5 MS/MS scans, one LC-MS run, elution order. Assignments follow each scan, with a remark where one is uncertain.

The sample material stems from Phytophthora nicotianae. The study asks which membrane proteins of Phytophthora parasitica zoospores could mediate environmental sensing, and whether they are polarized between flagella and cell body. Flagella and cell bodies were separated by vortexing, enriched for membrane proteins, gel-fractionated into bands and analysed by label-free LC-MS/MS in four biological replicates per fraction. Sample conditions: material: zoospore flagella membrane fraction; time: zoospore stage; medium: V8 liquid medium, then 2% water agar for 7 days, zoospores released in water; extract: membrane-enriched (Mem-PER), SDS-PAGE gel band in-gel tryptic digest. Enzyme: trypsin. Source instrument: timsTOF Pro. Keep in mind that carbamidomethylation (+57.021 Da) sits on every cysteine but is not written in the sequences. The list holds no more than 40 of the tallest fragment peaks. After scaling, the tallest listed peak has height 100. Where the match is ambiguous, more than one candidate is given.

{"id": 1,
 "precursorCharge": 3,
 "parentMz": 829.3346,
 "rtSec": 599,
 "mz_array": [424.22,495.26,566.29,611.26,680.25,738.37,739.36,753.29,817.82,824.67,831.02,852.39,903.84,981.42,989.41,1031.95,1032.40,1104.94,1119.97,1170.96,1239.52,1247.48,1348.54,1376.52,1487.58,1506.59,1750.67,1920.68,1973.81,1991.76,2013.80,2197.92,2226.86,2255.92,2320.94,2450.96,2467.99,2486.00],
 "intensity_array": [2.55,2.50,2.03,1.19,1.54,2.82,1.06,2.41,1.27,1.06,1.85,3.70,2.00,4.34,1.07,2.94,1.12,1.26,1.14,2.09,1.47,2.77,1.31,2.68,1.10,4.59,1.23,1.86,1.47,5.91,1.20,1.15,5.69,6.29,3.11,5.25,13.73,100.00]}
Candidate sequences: {"TEGDAEKEEEEEEEDGNAAYNK": "90%"}
Precursor mass error: -2.8 ppm; Observed mass: 2484.982 Da; Order taken from the database: T1-E2, G3-E9, D15-G16, Y20-K22
Annotated peaks: y3 424.22; y4 495.26; y5 566.29; y11-H2O++ 611.26; b12-NH3++ 680.25; b13++ 753.29; b14++ 817.82; y8 852.39; b16++ 903.84; y9 981.42; b9 989.41; y11 1239.52; b11 1247.48; a12 1348.54; b12 1376.52; b13-H2O 1487.58; b17 1920.68; b18 1991.76; y20 2255.92; precursor 2486.00

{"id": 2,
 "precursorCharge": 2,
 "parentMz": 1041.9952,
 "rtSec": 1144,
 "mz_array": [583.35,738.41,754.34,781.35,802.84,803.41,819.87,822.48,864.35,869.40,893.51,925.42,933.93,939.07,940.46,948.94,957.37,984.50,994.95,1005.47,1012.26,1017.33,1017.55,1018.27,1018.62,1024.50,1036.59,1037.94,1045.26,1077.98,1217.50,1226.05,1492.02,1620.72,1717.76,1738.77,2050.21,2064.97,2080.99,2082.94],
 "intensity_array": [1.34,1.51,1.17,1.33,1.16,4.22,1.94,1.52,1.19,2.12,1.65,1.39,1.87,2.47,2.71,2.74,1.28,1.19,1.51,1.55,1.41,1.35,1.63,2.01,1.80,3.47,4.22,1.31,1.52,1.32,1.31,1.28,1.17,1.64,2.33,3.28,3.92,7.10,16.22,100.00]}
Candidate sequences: {"SVASSTN(+0.98)DAAGDGTTSATVLTR": "45%"}
Observed mass: 2081.976 Da
Annotated peaks: y20++ 948.94; b14-H2O 1217.50

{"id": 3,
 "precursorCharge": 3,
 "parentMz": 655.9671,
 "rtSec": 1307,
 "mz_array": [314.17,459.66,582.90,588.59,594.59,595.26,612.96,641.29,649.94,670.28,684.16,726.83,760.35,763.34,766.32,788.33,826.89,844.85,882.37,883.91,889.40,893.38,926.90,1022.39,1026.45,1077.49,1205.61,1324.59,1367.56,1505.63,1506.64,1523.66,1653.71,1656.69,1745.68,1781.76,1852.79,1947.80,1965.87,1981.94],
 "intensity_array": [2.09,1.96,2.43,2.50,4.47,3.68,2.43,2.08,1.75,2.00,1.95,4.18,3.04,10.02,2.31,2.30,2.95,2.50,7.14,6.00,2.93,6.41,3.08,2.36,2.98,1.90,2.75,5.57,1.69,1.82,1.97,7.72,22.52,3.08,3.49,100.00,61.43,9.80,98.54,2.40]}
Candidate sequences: {"LAEQ(+0.98)AERYDEMVDHMK": "65%"}
Observed mass: 1964.879 Da
Annotated peaks: b3 314.17; y14+++ 594.59; b10-NH3++ 595.26; y6 760.35; b14++ 844.85; y14-H2O++ 882.37; y7 889.40; y15++ 926.90; b9 1077.49; y12-H2O 1505.63; y12-NH3 1506.64; y12 1523.66; y14 1781.76; y15 1852.79; precursor 1965.87

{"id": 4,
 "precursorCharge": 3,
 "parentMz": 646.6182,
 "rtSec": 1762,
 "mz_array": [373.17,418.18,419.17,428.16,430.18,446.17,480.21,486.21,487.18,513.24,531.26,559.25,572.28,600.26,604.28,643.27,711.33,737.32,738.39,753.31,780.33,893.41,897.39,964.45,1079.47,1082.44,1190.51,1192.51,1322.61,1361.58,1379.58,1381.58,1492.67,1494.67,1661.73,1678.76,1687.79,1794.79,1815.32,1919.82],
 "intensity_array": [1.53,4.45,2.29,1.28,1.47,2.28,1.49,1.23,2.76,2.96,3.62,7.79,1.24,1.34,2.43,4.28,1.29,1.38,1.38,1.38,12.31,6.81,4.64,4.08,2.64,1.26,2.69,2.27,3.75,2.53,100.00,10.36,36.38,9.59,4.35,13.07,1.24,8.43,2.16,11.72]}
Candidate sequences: {"GSDWLGDQDAIHYMCR(+14.02)": "85%"}
Precursor mass error: +6.8 ppm; Observed mass: 1936.833 Da; Order taken from the database: G1-S2, G6-D7, M14-R16
Annotated peaks: b4-H2O 428.16; b4 446.17; y3 480.21; a5 531.26; b5 559.25; y9++ 604.28; y4 643.27; y5 780.33; y6 893.41; y14++ 897.39; y7 964.45; y8 1079.47; y9-NH3 1190.51; y11-H2O 1361.58; y11 1379.58; y12 1492.67; y13-NH3 1661.73; y13 1678.76

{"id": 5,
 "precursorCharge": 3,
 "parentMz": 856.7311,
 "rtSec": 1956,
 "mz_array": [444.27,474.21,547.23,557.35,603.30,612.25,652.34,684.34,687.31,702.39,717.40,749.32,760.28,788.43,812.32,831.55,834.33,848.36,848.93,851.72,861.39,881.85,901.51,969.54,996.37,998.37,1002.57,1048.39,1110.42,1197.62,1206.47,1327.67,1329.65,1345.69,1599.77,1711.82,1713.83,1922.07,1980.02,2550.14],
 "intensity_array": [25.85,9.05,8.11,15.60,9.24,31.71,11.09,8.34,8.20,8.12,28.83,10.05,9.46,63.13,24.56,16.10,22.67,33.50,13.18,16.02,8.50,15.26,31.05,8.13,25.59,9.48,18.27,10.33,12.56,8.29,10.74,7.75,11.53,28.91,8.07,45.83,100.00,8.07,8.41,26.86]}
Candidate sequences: {"E(+14.02)GICGSCAM(+15.99)NIDGGNTLACLSPIK": "35%"}
Observed mass: 2567.171 Da
Annotated peaks: b4 474.21; y6 717.40; b7-H2O 760.28; y7 788.43; y8 901.51; b9 996.37; y9 1002.57; b10 1110.42; b11-NH3 1206.47; y13-H2O 1327.67; y13 1345.69